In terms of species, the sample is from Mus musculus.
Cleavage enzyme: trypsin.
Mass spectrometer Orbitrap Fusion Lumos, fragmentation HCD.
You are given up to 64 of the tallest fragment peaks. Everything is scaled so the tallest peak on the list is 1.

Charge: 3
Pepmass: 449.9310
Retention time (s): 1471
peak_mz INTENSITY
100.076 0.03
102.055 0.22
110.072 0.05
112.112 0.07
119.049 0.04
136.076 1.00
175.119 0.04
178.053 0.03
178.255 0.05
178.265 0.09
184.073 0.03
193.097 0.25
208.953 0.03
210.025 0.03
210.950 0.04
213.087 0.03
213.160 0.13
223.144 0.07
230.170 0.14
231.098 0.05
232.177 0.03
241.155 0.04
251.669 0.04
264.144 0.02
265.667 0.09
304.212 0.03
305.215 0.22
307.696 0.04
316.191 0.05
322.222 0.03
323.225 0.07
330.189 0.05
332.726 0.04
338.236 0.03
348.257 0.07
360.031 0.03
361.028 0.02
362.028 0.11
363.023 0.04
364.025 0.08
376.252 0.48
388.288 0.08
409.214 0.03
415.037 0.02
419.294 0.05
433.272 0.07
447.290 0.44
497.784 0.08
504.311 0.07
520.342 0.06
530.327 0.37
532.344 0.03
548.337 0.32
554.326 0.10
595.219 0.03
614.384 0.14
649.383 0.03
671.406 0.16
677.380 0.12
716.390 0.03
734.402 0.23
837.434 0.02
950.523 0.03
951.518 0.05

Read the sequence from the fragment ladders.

A precursor at m/z 449.9310 with charge 3+ means a neutral mass of 1346.771 Da.

b ladder, read from the N-terminal end, beginning with a proton (1.007):
b1 376.252: +375.245 = A with the terminal +304.21
b2 447.290: +71.038 = A
b3 548.337: +101.047 = T
b4 677.380: +129.043 = E
b5 734.402: +57.022 = G
Interval from the last b ion to the full peptide (MH+ less H2O): 595.37 = maybe K(+304.21) + Y; order not shown

From these steps alone: [TMTpro]-AATEG<595.37>.

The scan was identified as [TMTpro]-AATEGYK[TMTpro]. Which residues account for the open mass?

595.37 Da is YK[TMTpro], whose residues add up to 595.365.
The peptide's calculated mass is 1346.769 Da.

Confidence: 90%
Fragment annotation: {"y2": 614.38, "y2^2": 307.70, "y3": 671.41, "b1": 376.25, "b2": 447.29, "b3": 548.34, "b4": 677.38, "b5": 734.40, "b3-18": 530.33, "b5-18": 716.39, "a1": 348.26, "a2": 419.29, "a3": 520.34, "a4": 649.38, "int(TE-18)": 213.09, "int(TE)": 231.10, "Imm-E": 102.06, "Imm-Y": 136.08, "tag ion": 305.22}